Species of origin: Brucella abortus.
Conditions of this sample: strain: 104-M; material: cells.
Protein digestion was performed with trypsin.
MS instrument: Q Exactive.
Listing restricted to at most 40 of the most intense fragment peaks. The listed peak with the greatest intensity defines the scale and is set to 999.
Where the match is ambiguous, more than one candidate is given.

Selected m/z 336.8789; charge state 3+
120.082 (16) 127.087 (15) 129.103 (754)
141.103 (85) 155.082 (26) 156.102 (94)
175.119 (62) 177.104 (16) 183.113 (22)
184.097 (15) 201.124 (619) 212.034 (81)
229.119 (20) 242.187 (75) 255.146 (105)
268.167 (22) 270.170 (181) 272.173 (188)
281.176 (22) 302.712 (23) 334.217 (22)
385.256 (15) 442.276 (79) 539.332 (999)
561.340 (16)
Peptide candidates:
  DILKPGLPR	0.99
PTMs: none; Chemical formula: C46H81N13O12; Calculated mass: 1007.6128 Da; Precursor mass error: +2.1 ppm; Matched intensity: 68%; Backbone bonds with an ion: 7 of 8; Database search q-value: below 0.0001; Taxon: Brucella abortus
Assigned peaks: 127.087 = int(PG-CO), 155.082 = int(PG), 175.119 = y1+, 201.124 = a2+, 229.119 = b2+, 242.187 = int(LK), 255.146 = y2-NH3+, 268.167 = int(PGL), 270.170 = y5++, 272.173 = y2+, 334.217 = y6++, 385.256 = y3+, 442.276 = y4+, 539.332 = y5+